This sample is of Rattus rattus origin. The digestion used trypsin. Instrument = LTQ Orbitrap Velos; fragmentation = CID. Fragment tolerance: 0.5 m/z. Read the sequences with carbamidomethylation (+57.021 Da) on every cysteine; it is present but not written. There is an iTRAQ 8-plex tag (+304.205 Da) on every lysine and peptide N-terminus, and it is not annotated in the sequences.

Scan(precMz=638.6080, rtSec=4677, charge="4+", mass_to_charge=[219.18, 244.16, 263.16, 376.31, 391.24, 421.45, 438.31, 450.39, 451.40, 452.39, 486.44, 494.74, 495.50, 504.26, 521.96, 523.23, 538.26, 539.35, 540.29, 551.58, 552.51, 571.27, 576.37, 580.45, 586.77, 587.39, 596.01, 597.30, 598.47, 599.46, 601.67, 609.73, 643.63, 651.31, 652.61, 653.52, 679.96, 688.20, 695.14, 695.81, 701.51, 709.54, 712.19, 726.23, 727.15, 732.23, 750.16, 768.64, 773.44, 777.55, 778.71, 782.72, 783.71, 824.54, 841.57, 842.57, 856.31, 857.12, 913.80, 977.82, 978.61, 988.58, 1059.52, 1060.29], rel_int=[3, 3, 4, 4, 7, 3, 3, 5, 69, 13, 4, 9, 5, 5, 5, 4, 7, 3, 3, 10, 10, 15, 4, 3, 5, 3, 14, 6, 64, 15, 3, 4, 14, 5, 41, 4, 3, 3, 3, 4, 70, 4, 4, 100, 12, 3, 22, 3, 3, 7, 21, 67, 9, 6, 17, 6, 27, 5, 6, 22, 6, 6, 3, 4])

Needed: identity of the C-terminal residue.
K, that is, lysine.

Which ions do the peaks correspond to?
451.40 -> y1 +K, 598.47 -> y2 +F, 841.57 -> y4 +DQ, 551.58 -> y6 2+ +IM[Oxidation], 576.37 -> b2 +RD, 552.51 -> b7 2+, 596.01 -> b8 2+ +S, 652.61 -> b9 2+ +L, 726.23 -> b10 2+ +F, 856.31 -> b12 2+ +IM[Oxidation], 913.80 -> b13 2+ +D, 977.82 -> b14 2+ +Q, 580.45 -> y2-H2O, 824.54 -> y4-NH3, 643.63 -> b9-H2O 2+, 494.74 -> y5 2+ or b6 2+, 782.72 -> b11 2+ or y10 2+, 452.39 -> y1 iso1, 599.46 -> y2 iso1, 842.57 -> y4 iso1

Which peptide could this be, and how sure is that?
RDSVLIDSLFIM[Oxidation]DQFK (very strong)